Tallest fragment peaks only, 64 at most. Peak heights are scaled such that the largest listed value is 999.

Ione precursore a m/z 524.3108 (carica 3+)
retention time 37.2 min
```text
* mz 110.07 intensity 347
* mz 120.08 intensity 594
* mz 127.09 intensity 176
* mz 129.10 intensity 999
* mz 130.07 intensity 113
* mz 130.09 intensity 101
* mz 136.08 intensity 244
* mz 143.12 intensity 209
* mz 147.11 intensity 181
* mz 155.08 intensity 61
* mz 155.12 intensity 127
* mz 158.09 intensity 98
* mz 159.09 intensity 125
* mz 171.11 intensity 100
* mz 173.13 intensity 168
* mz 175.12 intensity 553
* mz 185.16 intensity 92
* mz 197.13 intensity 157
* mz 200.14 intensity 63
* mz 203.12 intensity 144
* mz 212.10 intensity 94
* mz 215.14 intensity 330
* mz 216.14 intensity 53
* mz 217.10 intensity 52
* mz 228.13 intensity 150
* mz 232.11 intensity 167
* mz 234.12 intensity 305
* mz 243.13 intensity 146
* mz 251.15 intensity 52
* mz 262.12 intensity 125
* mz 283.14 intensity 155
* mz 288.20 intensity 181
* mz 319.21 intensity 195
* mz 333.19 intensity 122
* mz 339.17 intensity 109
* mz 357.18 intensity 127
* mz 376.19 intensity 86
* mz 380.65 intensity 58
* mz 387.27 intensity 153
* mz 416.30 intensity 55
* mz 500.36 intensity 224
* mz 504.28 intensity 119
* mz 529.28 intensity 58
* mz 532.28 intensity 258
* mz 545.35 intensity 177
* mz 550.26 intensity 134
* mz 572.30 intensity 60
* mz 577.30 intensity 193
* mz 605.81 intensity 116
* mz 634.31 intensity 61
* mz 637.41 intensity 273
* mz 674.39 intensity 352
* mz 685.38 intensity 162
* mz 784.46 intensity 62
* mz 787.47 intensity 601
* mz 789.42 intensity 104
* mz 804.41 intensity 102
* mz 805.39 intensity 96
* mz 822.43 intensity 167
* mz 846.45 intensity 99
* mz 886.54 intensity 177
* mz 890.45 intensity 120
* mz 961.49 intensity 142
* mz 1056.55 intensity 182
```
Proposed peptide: SKELNLVLEEIKR (very high, 98%)
Modifications: none | Molecular formula: C69H123N19O22 | Precursor error: +1.0 ppm | Share of listed intensity explained: 23% | Bond coverage: 8 of 12 | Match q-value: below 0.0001 | Taxon: Mus musculus | Order not shown by the fragments: S1-K2, E3-N5, I11-K12
Fragment ions:
158.09	y1-NH3
175.12	y1
200.14	y3-NH3++
216.14	b2
339.17	internal-ELN-H2O
357.18	internal-ELN
416.30	y3
545.35	y4
572.30	b5
674.39	y5
685.38	b6
784.46	b7
787.47	y6
886.54	y7

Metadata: The biological material was derived from Mus musculus. Recorded for this sample: strain: GAN-KP gastric cancer cells; material: extracellular vesicles from conditioned medium. Digestion enzyme: trypsin. MS/MS acquired on Q Exactive.